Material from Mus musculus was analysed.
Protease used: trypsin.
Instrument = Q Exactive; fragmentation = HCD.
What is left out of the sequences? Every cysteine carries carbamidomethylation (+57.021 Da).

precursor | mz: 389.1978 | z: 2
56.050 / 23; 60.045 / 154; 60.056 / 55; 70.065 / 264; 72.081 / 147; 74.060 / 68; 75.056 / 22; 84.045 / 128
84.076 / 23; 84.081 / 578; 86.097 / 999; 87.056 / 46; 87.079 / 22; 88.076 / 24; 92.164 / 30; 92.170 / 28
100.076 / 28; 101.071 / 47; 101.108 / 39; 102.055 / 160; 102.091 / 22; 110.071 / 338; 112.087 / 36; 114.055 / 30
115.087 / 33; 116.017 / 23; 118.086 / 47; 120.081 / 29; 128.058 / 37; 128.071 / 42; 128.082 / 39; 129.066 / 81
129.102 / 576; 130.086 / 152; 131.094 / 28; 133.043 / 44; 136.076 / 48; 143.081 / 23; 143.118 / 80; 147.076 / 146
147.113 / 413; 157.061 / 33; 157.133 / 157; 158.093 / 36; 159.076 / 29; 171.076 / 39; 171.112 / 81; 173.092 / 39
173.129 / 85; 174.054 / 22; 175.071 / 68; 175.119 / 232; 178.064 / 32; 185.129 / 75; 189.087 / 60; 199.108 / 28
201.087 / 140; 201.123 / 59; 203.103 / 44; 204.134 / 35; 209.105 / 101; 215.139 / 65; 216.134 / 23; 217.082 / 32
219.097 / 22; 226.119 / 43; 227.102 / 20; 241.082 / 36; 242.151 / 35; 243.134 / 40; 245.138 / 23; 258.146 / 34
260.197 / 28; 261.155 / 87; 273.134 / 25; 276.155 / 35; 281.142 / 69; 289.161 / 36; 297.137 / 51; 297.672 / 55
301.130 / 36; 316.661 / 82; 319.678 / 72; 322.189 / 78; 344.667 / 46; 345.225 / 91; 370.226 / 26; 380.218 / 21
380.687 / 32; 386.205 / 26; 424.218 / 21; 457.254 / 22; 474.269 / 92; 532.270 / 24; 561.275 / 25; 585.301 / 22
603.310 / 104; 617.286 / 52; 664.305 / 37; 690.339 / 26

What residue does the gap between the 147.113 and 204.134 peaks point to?
The two peaks differ by 57.021; this matches glycine (G), residue mass 57.021.

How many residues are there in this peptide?
It contains 7 residues.

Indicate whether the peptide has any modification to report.
No, nothing to report.

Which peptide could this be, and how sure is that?
SSENRGK
Confidence: very likely

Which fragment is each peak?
{"a1": 60.045, "E-H2O immonium": 84.045, "K-NH3 immonium": 84.081, "N immonium": 87.056, "K immonium": 101.108, "E immonium": 102.055, "R-NH3 immonium": 112.087, "y1-H2O": 129.102, "y1-NH3": 130.086, "a2": 147.076, "y1": 147.113, "b2-H2O": 157.061, "b2": 175.071, "y2": 204.134, "prec-NH3^2+": 380.687, "y4-NH3": 457.254, "y4": 474.269, "y5-H2O": 585.301, "y5": 603.310, "y6": 690.339}

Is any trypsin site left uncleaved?
The number of missed sites is 1: after R5.

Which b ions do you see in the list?
b2.

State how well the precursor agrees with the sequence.
Taking 389.1961 as the calculated m/z, the error equals +4.3 ppm.

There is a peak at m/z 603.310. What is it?
At m/z 603.310: y5, corresponding to the last 5 residues (ENRGK), charge 1+.